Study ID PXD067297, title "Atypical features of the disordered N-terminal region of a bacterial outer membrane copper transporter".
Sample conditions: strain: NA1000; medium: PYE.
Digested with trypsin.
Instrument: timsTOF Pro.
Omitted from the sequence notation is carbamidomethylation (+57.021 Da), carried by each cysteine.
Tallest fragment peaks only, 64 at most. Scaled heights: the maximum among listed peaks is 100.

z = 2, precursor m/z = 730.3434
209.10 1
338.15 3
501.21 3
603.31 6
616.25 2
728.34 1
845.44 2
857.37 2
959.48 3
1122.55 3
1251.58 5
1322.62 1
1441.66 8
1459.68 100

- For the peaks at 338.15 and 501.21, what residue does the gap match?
  For a gap of 163.06, the match is tyrosine (Y), with residue mass 163.06.

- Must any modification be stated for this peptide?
  Nope.

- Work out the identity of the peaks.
  y5 at 603.31 | y7 +LE at 845.44 | y8 +N at 959.48 | y9 +Y at 1122.55 | y10 +E at 1251.58 | y11 +A at 1322.62 | b2 +HA at 209.10 | b3 +E at 338.15 | b4 +Y at 501.21 | b6 +NL at 728.34 | b7 +E at 857.37 | p at 1459.68

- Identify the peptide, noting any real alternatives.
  {"HAEYNLEPETTR": "99%"}

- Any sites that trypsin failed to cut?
  There are none.

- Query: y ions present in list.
  y5, y7, y8, y9, y10 and y11.